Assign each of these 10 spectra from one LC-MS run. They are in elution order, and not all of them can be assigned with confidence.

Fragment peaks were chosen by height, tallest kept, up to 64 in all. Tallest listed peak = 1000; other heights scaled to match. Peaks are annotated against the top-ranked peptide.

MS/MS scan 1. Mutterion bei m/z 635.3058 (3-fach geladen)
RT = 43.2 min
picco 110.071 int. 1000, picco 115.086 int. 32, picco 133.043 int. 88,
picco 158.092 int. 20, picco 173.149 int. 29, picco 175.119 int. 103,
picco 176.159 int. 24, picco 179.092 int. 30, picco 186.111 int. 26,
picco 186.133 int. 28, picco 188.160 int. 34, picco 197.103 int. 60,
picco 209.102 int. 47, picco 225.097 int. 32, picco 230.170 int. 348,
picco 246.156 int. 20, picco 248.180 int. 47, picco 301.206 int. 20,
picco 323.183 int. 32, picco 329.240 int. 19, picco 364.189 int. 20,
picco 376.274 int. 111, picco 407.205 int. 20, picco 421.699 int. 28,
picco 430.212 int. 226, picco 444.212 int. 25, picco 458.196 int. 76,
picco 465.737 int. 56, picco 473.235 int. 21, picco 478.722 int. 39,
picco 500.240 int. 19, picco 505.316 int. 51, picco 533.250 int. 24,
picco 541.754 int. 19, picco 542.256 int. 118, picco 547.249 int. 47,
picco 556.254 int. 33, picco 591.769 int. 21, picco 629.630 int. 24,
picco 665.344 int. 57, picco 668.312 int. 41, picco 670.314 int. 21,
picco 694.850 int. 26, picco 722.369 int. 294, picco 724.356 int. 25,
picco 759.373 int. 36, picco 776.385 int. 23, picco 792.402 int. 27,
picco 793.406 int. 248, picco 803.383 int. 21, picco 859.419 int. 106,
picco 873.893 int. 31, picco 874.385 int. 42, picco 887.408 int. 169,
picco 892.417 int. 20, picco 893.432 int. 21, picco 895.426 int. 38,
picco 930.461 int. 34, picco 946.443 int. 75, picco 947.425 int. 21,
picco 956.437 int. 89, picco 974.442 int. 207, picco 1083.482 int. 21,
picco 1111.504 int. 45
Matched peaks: 376.274 (y1), 505.316 (y2), 665.344 (y3), 722.369 (y4), 793.406 (y5), 930.461 (y6), 465.737 (y6^2), 776.385 (b5), 887.408 (b6), 974.442 (b7), 1111.504 (b8), 556.254 (b8^2), 591.769 (b9^2), 500.240 (y7-H2O^2), 473.235 (b2-H2O), 956.437 (b7-H2O), 547.249 (b8-H2O^2), 859.419 (a6), 946.443 (a7), 629.630 (prec-NH3^3), 197.103 (internal SH-CO), 209.102 (internal HA), 225.097 (internal SH), 110.071 (Imm-H), 133.043 (Imm-C(cam)), 230.170 (whole tag)
ID: (tmt)-TC(cam)VADE(-h2o)SHAGC(cam)EK(tmt)
Posterior probability: 40%
Other candidates: (tmt)-T(-h2o)C(cam)VADESHAGC(cam)EK(tmt) 30%; (tmt)-TC(cam)VAD(-h2o)ESHAGC(cam)EK(tmt) 15%; other 15%
The peaks do not settle the modification site.
Precursor neutral mass: 1902.896 Da

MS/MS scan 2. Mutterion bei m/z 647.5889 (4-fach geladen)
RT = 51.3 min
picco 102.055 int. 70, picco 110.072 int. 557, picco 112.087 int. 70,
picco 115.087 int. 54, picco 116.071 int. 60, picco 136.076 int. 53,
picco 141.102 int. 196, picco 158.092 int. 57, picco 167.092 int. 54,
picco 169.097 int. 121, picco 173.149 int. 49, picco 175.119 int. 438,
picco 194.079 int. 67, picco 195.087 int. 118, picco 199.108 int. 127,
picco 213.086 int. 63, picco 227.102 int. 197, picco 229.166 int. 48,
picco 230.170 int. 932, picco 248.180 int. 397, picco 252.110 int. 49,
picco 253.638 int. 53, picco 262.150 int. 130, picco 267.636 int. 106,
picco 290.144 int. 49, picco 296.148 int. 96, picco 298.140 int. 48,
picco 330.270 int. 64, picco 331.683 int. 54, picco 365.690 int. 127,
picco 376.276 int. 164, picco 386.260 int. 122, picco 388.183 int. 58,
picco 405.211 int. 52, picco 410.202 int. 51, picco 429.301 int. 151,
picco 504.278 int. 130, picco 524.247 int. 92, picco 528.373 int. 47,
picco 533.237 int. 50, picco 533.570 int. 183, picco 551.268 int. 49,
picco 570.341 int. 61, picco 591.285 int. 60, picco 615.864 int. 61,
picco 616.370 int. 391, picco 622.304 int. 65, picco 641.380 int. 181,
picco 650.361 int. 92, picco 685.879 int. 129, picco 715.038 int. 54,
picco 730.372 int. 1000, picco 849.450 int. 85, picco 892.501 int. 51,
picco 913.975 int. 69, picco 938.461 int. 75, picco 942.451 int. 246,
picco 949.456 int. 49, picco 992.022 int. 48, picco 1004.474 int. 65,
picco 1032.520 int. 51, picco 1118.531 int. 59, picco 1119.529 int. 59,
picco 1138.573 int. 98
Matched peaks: 175.119 (y1), 405.211 (y3), 504.278 (y4), 730.372 (y6), 365.690 (y6^2), 942.451 (y8), 650.361 (y9^2), 685.879 (y10^2), 849.450 (y14^2), 913.975 (y15^2), 992.022 (y17^2), 169.097 (b2), 298.140 (b3), 1004.474 (b11), 1118.531 (b12), 158.092 (y1-NH3), 388.183 (y3-NH3), 141.102 (a2), 167.092 (internal GH-CO), 195.087 (internal GH), 199.108 (internal PE-CO), 213.086 (internal PD), 227.102 (internal PE), 252.110 (internal GHG), 429.301 (internal AK(tmt)), 528.373 (internal VAK(tmt)), 570.341 (internal K(tmt)PD), 591.285 (internal PELGHG), 641.380 (internal AK(tmt)PD), 102.055 (Imm-E), 110.072 (Imm-H), 112.087 (Imm-R-NH3), 230.170 (whole tag), 1119.529 (b12+i)
ID: APELGHGVEGGNVAK(tmt)PDPEVTER
Posterior probability: 99%
Precursor neutral mass: 2586.326 Da

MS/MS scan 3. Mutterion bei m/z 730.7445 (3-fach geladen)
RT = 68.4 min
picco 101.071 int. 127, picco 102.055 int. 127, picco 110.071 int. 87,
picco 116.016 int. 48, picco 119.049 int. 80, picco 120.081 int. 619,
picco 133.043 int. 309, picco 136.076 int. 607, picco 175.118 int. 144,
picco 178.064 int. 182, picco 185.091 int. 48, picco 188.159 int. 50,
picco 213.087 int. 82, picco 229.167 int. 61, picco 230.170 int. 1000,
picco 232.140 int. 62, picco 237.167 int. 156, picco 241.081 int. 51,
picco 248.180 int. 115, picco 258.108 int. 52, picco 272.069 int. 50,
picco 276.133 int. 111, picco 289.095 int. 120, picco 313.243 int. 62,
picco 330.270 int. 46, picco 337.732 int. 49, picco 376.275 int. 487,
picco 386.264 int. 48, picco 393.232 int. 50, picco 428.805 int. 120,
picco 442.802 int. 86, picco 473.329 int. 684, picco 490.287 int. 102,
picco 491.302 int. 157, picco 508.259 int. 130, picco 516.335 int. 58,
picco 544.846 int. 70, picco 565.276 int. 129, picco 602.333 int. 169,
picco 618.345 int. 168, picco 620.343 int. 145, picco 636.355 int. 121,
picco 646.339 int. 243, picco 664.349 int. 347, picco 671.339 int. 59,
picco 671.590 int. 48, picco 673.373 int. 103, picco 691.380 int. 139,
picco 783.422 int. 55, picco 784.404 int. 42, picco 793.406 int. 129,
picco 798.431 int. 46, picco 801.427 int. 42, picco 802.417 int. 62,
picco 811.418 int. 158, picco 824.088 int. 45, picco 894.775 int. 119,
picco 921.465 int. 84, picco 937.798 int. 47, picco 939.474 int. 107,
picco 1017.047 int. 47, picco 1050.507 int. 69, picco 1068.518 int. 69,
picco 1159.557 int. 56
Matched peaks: 175.118 (y1), 232.140 (y2), 1159.557 (y11), 337.732 (b2^2), 442.802 (b4^2), 516.335 (b5^2), 544.846 (b6^2), 102.055 (Imm-E), 120.081 (Imm-F), 230.170 (whole tag)
ID: (tmt)-K(tmt)SPIFGPEEVTSVEGR
Posterior probability: 90%
Precursor neutral mass: 2189.212 Da
Specificity: one end was not made by the enzyme

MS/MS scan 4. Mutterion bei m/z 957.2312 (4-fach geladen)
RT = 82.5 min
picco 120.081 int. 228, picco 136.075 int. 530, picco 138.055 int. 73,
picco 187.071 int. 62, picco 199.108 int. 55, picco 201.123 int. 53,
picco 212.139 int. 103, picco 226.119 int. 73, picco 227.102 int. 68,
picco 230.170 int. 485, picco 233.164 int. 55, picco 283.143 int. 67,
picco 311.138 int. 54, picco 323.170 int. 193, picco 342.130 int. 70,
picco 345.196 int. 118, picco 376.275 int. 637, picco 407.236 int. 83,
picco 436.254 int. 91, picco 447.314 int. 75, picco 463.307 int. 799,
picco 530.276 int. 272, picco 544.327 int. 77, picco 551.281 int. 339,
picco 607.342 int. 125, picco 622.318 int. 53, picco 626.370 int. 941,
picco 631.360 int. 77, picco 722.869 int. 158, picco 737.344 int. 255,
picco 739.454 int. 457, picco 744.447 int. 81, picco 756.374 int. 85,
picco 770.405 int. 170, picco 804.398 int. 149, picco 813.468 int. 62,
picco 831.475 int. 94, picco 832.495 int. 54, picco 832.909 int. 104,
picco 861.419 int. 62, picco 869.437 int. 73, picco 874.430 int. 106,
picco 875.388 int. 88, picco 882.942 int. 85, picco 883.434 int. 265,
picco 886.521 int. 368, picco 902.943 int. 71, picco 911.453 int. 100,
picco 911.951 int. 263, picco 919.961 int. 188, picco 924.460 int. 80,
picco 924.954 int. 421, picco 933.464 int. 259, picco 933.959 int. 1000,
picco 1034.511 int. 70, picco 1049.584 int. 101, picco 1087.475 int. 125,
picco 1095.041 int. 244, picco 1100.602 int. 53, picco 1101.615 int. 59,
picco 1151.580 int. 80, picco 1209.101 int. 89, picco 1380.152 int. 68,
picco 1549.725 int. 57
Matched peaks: 376.275 (y1), 463.307 (y2), 626.370 (y3), 739.454 (y4), 886.521 (y5), 1049.584 (y6), 345.196 (b1), 530.276 (b3), 756.374 (b5), 1087.475 (b8), 722.869 (b9^2), 804.398 (b10^2), 832.909 (b11^2), 883.434 (b12^2), 933.959 (b13^2), 1095.041 (b16^2), 1151.580 (b17^2), 1209.101 (b18^2), 874.430 (b12-H2O^2), 924.954 (b13-H2O^2), 1380.152 (b22-H2O^2), 187.071 (internal DA), 199.108 (internal TP), 226.119 (internal QP), 227.102 (internal PE), 283.143 (internal YF-CO), 311.138 (internal YF), 323.170 (internal PPQ), 436.254 (internal PPQL), 551.281 (internal PPQLD), 622.318 (internal PPQLDA), 120.081 (Imm-F), 136.075 (Imm-Y), 230.170 (whole tag)
ID: (tmt)-N(deam)GQPESEDK(tmt)YGTTPPQLDADSSYFLYSK(tmt)
Posterior probability: 98%
Precursor neutral mass: 3824.896 Da

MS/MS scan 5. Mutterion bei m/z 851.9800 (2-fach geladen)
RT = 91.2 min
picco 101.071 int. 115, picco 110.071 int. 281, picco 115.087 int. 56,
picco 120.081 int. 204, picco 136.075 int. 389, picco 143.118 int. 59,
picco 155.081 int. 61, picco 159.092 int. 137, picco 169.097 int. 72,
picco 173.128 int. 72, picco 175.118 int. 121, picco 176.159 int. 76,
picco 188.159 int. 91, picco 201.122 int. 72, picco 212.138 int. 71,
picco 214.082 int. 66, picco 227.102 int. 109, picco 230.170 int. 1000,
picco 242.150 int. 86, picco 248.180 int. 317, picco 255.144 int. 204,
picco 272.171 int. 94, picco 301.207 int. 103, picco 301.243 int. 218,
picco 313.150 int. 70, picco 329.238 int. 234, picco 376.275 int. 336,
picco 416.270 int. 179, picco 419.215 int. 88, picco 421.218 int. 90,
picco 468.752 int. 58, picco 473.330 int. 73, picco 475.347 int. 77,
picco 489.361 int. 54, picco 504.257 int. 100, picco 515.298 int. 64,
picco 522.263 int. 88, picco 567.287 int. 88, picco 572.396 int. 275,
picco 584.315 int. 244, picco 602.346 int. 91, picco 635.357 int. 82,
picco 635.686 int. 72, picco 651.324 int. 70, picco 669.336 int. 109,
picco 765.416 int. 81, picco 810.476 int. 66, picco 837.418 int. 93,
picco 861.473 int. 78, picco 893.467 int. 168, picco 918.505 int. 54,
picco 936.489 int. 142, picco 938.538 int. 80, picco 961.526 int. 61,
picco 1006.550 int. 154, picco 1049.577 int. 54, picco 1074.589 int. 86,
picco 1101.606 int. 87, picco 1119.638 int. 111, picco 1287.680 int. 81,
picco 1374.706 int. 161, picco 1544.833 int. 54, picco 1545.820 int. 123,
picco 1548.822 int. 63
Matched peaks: 175.118 (y1), 272.171 (y2), 584.315 (y6), 810.476 (y8), 938.538 (y9), 1101.606 (y10), 1287.680 (y11), 1374.706 (y12), 329.238 (b1), 416.270 (b2), 602.346 (b3), 765.416 (b4), 893.467 (b5), 1006.550 (b6), 1119.638 (b7), 255.144 (y2-NH3), 567.287 (y6-NH3), 301.243 (a1), 313.150 (internal PGSA), 101.071 (Imm-Q), 136.075 (Imm-Y), 159.092 (Imm-W), 230.170 (whole tag)
ID: (tmt)-VSWYQLIPGSAPR
Posterior probability: 99%
Precursor neutral mass: 1701.945 Da
Specificity: one end was not made by the enzyme

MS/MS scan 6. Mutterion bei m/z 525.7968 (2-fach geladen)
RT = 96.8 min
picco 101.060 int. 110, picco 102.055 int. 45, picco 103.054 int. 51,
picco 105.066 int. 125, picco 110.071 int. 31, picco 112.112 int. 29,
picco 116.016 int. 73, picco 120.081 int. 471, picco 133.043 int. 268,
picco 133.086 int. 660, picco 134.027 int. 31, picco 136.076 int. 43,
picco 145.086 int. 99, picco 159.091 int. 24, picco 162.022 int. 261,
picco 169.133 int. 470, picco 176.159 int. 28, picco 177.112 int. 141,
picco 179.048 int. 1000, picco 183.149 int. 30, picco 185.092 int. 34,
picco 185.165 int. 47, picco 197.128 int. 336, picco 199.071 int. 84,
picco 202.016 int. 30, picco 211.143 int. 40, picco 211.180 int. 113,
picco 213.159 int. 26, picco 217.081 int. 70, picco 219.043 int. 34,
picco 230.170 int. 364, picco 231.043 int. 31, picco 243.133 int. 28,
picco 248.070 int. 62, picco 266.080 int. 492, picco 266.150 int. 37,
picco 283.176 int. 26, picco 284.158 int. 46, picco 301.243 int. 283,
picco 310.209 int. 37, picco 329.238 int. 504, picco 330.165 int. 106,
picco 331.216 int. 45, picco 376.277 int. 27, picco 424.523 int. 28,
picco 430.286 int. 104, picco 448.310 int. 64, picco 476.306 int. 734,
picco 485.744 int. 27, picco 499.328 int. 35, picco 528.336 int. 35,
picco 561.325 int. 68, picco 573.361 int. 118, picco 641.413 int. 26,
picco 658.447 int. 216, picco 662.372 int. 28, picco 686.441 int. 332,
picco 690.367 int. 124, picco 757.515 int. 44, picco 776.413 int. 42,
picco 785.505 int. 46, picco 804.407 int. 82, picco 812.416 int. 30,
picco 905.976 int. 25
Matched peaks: 179.048 (y1), 266.080 (y2), 329.238 (b1), 476.306 (b2), 573.361 (b3), 686.441 (b4), 785.505 (b5), 248.070 (y2-H2O), 301.243 (a1), 448.310 (a2), 658.447 (a4), 757.515 (a5), 183.149 (internal PL-CO), 185.165 (internal LV-CO), 211.143 (internal PL), 213.159 (internal LV), 310.209 (internal PLV), 120.081 (Imm-F), 133.043 (Imm-C(cam)), 230.170 (whole tag)
ID: (tmt)-VFPLVSC(cam)
Posterior probability: 98%
Precursor neutral mass: 1049.579 Da
Specificity: one end was not made by the enzyme

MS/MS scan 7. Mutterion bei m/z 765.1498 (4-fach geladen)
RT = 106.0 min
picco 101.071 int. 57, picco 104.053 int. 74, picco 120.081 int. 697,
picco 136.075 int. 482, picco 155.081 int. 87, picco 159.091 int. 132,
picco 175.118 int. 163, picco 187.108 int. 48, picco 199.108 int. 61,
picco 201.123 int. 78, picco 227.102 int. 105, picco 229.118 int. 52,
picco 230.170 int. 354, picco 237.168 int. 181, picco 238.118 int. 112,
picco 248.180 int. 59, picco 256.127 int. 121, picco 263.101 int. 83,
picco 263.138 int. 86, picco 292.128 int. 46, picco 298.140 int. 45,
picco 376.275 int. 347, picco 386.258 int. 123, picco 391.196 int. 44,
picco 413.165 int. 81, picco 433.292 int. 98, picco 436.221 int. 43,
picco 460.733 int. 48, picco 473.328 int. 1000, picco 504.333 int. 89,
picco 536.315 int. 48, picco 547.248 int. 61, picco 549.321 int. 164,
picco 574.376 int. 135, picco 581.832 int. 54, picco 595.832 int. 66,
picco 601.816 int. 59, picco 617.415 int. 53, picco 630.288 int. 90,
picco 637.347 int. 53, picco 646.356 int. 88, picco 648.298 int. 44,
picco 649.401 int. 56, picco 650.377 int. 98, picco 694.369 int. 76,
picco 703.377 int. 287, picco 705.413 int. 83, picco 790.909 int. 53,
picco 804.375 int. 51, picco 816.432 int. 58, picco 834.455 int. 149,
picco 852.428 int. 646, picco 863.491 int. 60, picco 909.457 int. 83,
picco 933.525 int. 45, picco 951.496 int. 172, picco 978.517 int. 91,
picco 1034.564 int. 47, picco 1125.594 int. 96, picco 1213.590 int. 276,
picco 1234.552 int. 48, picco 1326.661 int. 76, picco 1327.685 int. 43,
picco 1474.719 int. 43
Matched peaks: 175.118 (y1), 536.315 (y4), 649.401 (y5), 863.491 (y7), 978.517 (y8), 1125.594 (y9), 595.832 (b7^2), 646.356 (b8^2), 703.377 (b9^2), 816.432 (b11^2), 909.457 (b13^2), 637.347 (b8-H2O^2), 694.369 (b9-H2O^2), 298.140 (internal PEA), 413.165 (internal PEAD), 101.071 (Imm-Q), 104.053 (Imm-M), 120.081 (Imm-F), 230.170 (whole tag)
ID: (tmt)-K(tmt)GMGQTETNPEADLFDDVITFIR at M+2
Posterior probability: 99%
Precursor neutral mass: 3056.570 Da (M+2 peak)

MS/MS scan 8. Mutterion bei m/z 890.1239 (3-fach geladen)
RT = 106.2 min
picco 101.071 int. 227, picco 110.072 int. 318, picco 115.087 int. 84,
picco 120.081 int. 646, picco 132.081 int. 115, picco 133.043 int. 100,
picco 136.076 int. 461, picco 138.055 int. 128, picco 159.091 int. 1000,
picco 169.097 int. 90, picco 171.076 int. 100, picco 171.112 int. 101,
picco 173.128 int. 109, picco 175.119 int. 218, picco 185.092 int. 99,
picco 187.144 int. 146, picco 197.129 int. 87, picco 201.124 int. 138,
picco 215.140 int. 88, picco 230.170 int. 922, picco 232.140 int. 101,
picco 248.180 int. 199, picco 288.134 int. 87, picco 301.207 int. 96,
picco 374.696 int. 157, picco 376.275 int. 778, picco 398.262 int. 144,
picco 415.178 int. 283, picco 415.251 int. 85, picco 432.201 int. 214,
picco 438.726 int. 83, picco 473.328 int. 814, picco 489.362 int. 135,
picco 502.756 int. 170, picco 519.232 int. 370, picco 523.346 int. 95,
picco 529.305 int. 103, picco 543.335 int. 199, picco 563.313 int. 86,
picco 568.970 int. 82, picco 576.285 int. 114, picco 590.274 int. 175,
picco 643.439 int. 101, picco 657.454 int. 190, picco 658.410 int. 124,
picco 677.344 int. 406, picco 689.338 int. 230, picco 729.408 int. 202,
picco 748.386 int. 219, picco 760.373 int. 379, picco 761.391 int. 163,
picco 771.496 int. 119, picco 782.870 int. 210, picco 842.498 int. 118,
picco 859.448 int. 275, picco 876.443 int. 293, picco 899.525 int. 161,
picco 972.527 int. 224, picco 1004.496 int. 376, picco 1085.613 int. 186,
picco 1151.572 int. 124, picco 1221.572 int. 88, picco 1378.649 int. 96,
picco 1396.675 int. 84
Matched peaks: 175.119 (y1), 432.201 (y3), 519.232 (y4), 590.274 (y5), 689.338 (y6), 760.373 (y7), 859.448 (y8), 972.527 (y9), 1085.613 (y10), 301.207 (b1), 415.251 (b2), 677.344 (b4), 748.386 (b5), 876.443 (b6), 1004.496 (b7), 1151.572 (b8), 1396.675 (b11), 415.178 (y3-NH3), 1221.572 (b9-NH3), 1378.649 (b11-H2O), 171.112 (internal VA), 185.092 (internal SP), 288.134 (internal TW), 101.071 (Imm-Q), 120.081 (Imm-F), 133.043 (Imm-C(cam)), 159.091 (Imm-W), 230.170 (whole tag)
ID: (tmt)-ANFDAQQFSGTWLLVAVASPC(cam)R at M+1
Posterior probability: 99%
Precursor neutral mass: 2667.350 Da (M+1 peak)

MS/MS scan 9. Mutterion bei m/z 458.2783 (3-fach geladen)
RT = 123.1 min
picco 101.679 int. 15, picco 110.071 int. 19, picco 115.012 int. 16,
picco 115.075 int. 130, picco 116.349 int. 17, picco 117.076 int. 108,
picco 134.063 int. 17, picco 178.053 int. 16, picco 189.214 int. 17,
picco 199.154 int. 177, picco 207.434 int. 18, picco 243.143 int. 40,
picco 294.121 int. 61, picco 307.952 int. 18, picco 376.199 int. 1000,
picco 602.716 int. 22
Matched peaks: none
ID: not identified
Precursor neutral mass: 1371.813 Da

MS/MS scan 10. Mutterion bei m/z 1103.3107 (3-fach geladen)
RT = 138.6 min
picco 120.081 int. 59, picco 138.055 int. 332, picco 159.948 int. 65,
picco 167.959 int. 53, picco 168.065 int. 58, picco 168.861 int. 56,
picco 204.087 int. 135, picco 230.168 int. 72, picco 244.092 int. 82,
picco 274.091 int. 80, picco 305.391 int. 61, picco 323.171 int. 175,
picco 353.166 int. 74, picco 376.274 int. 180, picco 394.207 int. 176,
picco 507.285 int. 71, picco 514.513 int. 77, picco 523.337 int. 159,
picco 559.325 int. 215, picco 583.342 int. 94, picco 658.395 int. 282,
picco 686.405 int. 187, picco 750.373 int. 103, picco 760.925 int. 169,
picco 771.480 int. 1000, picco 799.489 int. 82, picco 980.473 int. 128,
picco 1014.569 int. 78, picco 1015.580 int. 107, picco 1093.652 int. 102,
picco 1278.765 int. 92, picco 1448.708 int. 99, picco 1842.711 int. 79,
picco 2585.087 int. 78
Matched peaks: 376.274 (y1), 523.337 (y2), 686.405 (y3), 799.489 (y4), 1014.569 (y6), 559.325 (b3), 658.395 (b4), 771.480 (b5), 1093.652 (b8), 244.092 (internal NE), 323.171 (internal PPQ), 394.207 (internal PPQA), 120.081 (Imm-F), 230.168 (whole tag), 1015.580 (y6+i)
ID: (tmt)-ITDVIPPQAINEFTVLVLVNTIYFK(tmt) at M+2
Posterior probability: 90%
Precursor neutral mass: 3306.910 Da (M+2 peak)

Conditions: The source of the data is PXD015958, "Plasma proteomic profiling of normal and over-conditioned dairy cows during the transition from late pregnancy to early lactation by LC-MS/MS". The analysed material came from Bos taurus. The study asks how the plasma proteome of dairy cows changes during the transition from late pregnancy to early lactation, and whether it differs between over-conditioned (high body condition score) and normal cows. Plasma from 5 cows per group at days -49, +7 and +21 relative to calving was measured by TMT 10plex quantitative proteomics, with a pooled internal standard in each plex. Protein cleavage by trypsin. Measured on Q Exactive Plus.